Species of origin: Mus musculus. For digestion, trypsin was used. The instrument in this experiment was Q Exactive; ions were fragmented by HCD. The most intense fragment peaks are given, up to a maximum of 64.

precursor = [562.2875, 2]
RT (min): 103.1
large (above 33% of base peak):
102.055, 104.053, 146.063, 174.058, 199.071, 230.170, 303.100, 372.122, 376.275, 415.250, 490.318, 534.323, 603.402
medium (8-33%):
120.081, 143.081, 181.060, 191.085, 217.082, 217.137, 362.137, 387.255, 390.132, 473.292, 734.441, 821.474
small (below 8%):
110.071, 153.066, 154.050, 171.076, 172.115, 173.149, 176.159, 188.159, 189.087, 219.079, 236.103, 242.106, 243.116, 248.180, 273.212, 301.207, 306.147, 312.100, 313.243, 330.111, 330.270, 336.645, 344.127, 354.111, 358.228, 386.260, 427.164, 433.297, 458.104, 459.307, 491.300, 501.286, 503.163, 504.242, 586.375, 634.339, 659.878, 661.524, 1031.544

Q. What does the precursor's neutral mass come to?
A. Using (m/z − 1.00728) × 2, the mass is 1122.560 Da.

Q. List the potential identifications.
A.
1) [+42.0106]-MESMLNK[+229.1629] 0.99

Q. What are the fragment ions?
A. 490.318 is y2, 230.170 is tag ion, 174.058 is b1, 603.402 is y3, 199.071 is internal ES-H2O, 372.122 is b3-H2O, 376.275 is y1, 303.100 is b2, 102.055 is imm(E), 146.063 is a1, 104.053 is imm(M), 390.132 is b3, 473.292 is y2-NH3, 734.441 is y4, 217.082 is internal ES, 191.085 is internal SM-CO, 821.474 is y5, 362.137 is a3, 189.087 is internal ES-CO, 219.079 is internal SM, 586.375 is y3-NH3, 503.163 is b4-H2O

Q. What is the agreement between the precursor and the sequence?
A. By calculation the m/z is 562.2881, which means an error of -1.0 ppm.

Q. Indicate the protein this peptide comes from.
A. SCY1-like protein 2 (Scyl2, Q8CFE4), residues 1 to 7.

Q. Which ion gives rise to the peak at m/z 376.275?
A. The ion y1 gives the peak at m/z 376.275; it corresponds to the last residue (K), charge 1+.